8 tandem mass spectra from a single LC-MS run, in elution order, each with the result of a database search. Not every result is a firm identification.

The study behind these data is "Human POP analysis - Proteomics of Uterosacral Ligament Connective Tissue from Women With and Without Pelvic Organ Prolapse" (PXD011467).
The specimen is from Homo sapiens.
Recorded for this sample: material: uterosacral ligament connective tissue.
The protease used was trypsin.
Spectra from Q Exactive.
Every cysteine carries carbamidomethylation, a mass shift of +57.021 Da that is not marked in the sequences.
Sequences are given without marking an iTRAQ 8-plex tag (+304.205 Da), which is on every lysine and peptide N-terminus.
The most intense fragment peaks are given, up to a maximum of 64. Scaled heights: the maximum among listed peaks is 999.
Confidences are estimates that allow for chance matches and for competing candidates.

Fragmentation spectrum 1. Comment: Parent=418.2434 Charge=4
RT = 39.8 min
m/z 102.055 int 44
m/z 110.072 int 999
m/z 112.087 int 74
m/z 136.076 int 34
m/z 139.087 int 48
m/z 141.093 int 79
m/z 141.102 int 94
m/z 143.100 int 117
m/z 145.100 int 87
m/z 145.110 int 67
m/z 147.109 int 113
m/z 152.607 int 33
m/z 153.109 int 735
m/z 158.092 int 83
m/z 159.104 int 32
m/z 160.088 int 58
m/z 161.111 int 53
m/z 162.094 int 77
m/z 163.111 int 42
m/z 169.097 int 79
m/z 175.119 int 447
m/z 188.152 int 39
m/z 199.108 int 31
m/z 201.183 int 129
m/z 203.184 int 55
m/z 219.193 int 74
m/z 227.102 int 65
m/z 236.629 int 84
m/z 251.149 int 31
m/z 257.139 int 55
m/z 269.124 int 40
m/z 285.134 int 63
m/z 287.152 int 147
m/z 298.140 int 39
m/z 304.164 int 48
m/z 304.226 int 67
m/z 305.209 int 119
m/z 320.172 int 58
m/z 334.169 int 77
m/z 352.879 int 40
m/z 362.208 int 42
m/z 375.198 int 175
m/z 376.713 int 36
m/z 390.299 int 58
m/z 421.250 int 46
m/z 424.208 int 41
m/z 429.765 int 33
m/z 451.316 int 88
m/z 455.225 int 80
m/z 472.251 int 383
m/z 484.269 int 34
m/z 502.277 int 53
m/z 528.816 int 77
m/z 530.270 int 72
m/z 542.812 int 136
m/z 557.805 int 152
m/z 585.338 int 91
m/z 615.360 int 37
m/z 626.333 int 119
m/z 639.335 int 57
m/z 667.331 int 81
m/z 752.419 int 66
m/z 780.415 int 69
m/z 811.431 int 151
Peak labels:
  102.055 immonium E
  110.072 immonium H
  112.087 immonium R-NH3
  141.102 int. PA-CO
  158.092 y1-NH3+
  169.097 int. PA
  175.119 y1+
  199.108 int. PE-CO
  227.102 int. PE
  236.629 y4++
  257.139 int. HF-CO
  285.134 int. HF
  298.140 int. PAE
  304.164 y2+
  362.208 b6+++
  375.198 y3+
  390.299 a1+
  421.250 b4-NH3++
  429.765 b4++
  455.225 y4-NH3+
  472.251 y4+
  484.269 y8++
  530.270 int. FRPE
  542.812 b6++
  557.805 y9++
  585.338 y5+
  626.333 y10++
  811.431 y7+
Assignment: IHFRPELPAER at M+1 (confidence 0.99)
PTMs: only the fixed ones
Calculated monoisotopic mass: 1667.9414 Da
Matched intensity: 55%
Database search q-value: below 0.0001
Protein match: Amine oxidase [flavin-containing] A (MAOA, P21397)
Species: Homo sapiens

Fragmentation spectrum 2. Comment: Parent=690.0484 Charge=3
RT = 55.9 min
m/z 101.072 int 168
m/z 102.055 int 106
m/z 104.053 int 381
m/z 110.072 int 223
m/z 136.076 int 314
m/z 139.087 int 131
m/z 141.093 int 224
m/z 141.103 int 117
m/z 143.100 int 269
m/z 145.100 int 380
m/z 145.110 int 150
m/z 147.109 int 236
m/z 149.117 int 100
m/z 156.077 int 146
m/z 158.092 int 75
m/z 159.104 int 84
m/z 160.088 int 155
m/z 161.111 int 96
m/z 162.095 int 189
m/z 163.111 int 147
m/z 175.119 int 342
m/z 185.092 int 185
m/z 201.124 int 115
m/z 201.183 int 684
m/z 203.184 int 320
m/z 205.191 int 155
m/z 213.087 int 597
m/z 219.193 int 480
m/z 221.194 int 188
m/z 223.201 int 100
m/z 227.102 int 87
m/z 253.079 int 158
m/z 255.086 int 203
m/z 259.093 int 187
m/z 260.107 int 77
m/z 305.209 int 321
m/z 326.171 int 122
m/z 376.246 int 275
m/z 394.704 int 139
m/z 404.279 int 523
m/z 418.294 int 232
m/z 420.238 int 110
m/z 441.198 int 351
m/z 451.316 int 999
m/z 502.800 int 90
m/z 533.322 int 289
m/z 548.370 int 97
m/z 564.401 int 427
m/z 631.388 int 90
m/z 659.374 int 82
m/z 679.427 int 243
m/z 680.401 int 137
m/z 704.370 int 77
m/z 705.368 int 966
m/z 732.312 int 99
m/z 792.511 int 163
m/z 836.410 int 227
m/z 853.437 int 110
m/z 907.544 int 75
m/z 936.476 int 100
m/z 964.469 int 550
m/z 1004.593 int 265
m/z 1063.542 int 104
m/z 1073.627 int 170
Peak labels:
  101.072 immonium Q
  102.055 immonium E
  104.053 immonium M
  305.209 tag ion
  326.171 int. PDL
  404.279 b1+
  441.198 int. PDLD
  451.316 y1+
  502.800 y6++
  533.322 b2+
  564.401 y2+
  679.427 y3+
  705.368 b4+
  792.511 y4+
  836.410 b5+
  907.544 y5+
  936.476 a6+
  964.469 b6+
  1004.593 y6+
  1063.542 b7+
Assignment: VEGDMQVPDLDIK at M+1 (confidence 0.99)
PTMs: only the fixed ones
Calculated monoisotopic mass: 2066.1179 Da
Matched intensity: 43%
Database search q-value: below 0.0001
Protein match: Neuroblast differentiation-associated protein AHNAK (AHNAK, Q09666)
Species: Homo sapiens

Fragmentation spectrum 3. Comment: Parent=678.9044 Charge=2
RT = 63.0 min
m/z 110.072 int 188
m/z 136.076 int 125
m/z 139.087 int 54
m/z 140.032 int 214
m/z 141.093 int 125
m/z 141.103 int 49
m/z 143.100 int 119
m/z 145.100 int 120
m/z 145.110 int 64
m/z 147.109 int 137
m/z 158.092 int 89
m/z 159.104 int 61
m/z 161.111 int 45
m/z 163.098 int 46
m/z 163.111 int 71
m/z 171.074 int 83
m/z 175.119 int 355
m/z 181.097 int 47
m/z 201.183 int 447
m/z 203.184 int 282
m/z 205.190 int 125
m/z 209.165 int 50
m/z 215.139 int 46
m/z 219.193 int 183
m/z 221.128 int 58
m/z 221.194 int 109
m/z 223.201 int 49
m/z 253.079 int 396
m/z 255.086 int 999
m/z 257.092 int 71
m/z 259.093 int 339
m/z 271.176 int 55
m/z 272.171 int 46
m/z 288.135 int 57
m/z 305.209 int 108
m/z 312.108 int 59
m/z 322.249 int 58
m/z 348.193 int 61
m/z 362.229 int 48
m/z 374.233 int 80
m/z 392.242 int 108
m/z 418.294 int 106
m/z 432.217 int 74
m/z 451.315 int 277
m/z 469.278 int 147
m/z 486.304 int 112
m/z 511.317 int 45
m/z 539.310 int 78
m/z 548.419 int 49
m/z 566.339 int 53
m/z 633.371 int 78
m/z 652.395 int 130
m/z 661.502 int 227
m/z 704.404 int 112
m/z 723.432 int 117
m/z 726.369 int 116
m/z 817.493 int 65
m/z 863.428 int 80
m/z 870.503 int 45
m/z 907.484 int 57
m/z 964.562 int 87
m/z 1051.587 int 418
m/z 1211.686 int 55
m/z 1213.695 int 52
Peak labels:
  158.092 y1-NH3+
  175.119 y1+
  271.176 y2-NH3+
  392.242 b1+
  469.278 y4-NH3+
  486.304 y4+
  511.317 a2+
  539.310 b2+
  633.371 y5+
  652.395 b3+
  704.404 y6+
  723.432 b4+
  817.493 y7+
  870.503 b5+
  964.562 y8+
Assignment: SFLAFPTLR at M+1 (confidence 0.99)
PTMs: only the fixed ones
Calculated monoisotopic mass: 1354.7916 Da
Matched intensity: 19%
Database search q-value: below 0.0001
Protein match: Agrin (AGRN, O00468)
Species: Homo sapiens

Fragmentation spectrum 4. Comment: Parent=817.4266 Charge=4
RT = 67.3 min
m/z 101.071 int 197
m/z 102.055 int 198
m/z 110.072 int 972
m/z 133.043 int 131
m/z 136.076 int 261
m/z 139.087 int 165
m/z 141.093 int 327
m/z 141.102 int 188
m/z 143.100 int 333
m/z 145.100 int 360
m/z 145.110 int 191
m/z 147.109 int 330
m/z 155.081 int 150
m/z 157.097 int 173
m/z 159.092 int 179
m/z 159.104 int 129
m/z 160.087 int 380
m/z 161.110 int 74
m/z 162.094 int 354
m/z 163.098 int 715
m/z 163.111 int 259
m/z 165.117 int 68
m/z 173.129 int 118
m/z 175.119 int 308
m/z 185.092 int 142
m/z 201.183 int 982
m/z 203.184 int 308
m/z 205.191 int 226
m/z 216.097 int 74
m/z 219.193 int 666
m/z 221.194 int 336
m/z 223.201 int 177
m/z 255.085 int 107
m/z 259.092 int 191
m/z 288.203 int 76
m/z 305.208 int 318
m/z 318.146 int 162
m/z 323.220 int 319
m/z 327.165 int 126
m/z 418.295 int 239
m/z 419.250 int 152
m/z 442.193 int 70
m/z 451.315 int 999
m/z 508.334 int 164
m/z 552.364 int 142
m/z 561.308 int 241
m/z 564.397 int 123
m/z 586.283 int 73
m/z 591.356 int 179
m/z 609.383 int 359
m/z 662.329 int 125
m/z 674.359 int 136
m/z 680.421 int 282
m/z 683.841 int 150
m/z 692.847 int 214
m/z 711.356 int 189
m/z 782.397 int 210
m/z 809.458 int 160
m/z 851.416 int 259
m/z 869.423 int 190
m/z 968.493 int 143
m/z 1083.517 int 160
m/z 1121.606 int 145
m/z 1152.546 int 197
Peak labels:
  101.071 immonium Q
  102.055 immonium E
  136.076 immonium Y
  305.208 tag ion
  327.165 int. TGPA
  419.250 b1+
  442.193 int. PSQE
  451.315 y1+
  552.364 y2+
  561.308 y8++
  609.383 y3+
  680.421 y4+
  711.356 b3+
  782.397 b4+
  809.458 y5+
  851.416 b5-H2O+
  869.423 b5+
  968.493 b6+
  1083.517 b7+
  1121.606 y8+
  1152.546 b8-H2O+
Assignment: NYEASVDSLTFSVVTGPAPSQEAGTK at M+3 (confidence 0.90)
PTMs: only the fixed ones
Calculated monoisotopic mass: 3262.6819 Da
Matched intensity: 31%
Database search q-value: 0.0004
Protein match: Protein-glutamine gamma-glutamyltransferase 2 (TGM2, P21980)
Species: Homo sapiens

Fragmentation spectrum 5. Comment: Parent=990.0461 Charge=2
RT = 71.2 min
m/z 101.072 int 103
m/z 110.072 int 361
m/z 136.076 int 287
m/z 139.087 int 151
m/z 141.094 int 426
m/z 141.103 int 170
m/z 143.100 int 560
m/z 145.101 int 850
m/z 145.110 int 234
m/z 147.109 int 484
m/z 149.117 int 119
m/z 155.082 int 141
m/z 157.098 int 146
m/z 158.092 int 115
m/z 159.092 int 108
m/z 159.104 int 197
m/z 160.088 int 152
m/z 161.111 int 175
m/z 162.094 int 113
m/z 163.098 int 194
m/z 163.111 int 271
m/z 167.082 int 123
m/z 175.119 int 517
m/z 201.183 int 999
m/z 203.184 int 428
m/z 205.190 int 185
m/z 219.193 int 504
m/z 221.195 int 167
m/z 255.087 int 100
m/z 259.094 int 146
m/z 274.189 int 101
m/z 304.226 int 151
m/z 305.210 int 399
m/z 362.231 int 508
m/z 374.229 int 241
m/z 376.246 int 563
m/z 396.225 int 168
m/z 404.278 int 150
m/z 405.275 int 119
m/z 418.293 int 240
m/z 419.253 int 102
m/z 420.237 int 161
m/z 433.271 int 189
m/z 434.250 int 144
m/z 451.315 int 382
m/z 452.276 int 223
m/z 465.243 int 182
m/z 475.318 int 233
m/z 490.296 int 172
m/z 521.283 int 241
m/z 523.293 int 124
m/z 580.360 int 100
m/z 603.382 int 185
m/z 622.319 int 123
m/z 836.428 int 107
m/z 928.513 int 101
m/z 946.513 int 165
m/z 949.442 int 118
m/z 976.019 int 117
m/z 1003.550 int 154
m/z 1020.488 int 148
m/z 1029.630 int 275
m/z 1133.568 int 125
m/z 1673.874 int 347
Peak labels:
  158.092 y1-NH3+
  175.119 y1+
  305.210 tag ion
  362.231 b1+
  405.275 a2+
  433.271 b2+
  490.296 b3+
  603.382 y5+
  949.442 b7+
  1020.488 b8+
  1029.630 y9+
  1133.568 b9+
Assignment: GAGTNEDALIEILTTR at M+1 (confidence 0.99)
PTMs: only the fixed ones
Calculated monoisotopic mass: 1977.0685 Da
Matched intensity: 19%
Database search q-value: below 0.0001
Protein match: Annexin A3 (ANXA3, P12429)
Species: Homo sapiens

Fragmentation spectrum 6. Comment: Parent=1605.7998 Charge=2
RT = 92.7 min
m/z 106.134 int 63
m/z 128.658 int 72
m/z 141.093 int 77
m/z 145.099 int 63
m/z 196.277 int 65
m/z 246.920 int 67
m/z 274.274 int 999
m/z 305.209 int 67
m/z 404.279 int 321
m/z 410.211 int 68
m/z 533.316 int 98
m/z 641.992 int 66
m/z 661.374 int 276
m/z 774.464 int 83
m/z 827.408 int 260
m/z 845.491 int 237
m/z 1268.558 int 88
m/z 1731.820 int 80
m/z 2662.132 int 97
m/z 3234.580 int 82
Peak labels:
  305.209 tag ion
  404.279 b1+
  533.316 b2+
  661.374 b3+
  774.464 b4+
  827.408 y7+
  845.491 b5+
  1268.558 y10+
Assignment: VEQIAAIAQELNELDYYDSHNVNTR at M+1 (confidence 0.80); or VEQIAAIAQELN(+0.98)ELDYYDSHNVNTR (confidence 0.05)
The 1 Da shift has two readings: isotope or deamidation.
Protein match: Alpha-actinin-4 (ACTN4, O43707)
Species: Homo sapiens

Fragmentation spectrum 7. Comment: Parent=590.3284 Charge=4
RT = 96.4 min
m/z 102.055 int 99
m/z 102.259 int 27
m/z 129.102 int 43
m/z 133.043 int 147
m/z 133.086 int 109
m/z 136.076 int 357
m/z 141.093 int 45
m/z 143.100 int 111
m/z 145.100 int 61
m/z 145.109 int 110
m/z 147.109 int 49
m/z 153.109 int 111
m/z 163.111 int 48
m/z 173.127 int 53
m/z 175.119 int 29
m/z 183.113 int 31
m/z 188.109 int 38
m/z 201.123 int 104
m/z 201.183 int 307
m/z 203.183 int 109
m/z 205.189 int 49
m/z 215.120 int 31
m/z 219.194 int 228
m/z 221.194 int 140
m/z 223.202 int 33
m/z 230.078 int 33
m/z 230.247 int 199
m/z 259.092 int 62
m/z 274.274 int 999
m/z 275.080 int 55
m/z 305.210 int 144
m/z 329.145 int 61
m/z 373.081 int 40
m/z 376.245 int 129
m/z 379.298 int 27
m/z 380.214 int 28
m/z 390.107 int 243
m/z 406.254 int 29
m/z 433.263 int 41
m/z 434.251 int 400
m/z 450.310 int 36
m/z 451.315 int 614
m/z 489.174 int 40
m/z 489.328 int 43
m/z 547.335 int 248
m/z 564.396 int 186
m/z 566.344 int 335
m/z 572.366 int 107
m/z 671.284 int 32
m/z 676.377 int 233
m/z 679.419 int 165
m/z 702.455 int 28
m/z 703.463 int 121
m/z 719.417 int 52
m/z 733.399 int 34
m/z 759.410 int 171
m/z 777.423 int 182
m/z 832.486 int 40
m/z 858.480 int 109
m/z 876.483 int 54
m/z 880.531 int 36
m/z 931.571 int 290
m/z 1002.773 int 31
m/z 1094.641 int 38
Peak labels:
  102.055 immonium E
  133.043 immonium C(cam)
  305.210 tag ion
  329.145 int. NDV
  390.107 int. CND
  406.254 a1+
  434.251 b1+
  451.315 y1+
  489.174 int. VCND
  547.335 b2+
  566.344 y2+
  676.377 b3+
  679.419 y3+
  759.410 b4-H2O+
  777.423 b4+
  858.480 b5-H2O+
  876.483 b5+
Assignment: ELETVCNDVLSLLDK at M+2 (confidence 0.98)
PTMs: only the fixed ones
Calculated monoisotopic mass: 2355.2817 Da
Matched intensity: 40%
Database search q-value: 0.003
Protein match: 14-3-3 protein eta (YWHAH, Q04917)
Species: Homo sapiens

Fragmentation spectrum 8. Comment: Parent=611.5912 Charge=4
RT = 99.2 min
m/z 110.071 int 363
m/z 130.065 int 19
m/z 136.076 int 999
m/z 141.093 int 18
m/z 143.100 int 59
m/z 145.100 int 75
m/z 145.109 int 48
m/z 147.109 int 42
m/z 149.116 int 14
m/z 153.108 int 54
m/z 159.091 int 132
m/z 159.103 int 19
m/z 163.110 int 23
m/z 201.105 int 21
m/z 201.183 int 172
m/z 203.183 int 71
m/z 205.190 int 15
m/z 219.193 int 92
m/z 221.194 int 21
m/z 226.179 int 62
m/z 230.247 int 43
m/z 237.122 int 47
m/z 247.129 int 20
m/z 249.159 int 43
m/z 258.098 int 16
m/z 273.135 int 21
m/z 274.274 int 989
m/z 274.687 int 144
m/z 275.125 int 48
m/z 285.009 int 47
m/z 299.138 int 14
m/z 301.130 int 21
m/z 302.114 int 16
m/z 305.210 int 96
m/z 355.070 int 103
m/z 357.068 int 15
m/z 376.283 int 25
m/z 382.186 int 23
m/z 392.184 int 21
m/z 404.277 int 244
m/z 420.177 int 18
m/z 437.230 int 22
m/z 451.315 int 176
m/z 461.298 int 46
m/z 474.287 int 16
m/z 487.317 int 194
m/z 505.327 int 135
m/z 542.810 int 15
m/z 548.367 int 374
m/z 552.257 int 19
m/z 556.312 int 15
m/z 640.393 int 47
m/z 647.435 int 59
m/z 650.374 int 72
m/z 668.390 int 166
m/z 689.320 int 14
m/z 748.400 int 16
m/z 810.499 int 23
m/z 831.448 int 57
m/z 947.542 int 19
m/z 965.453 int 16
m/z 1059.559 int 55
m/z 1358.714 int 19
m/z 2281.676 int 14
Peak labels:
  110.071 immonium H
  136.076 immonium Y
  159.091 immonium W
  247.129 int. HH-CO
  273.135 int. HY-CO
  274.687 y2++
  275.125 int. HH
  301.130 int. HY
  302.114 int. DW
  305.210 tag ion
  376.283 a1+
  404.277 b1+
  437.230 int. WIH
  451.315 y1+
  474.287 y5++
  487.317 b2-H2O+
  505.327 b2+
  542.810 y6++
  548.367 y2+
  552.257 int. DWIH
  640.393 a3+
  647.435 y3+
  650.374 b3-H2O+
  668.390 b3+
  748.400 b9++
  810.499 y4+
  831.448 b4+
  947.542 y5+
  1059.559 b6+
  1358.714 b8+
Assignment: VTYYLDWIHHYVPK at M+1 (confidence 0.99)
PTMs: only the fixed ones
Calculated monoisotopic mass: 2441.3357 Da
Matched intensity: 61%
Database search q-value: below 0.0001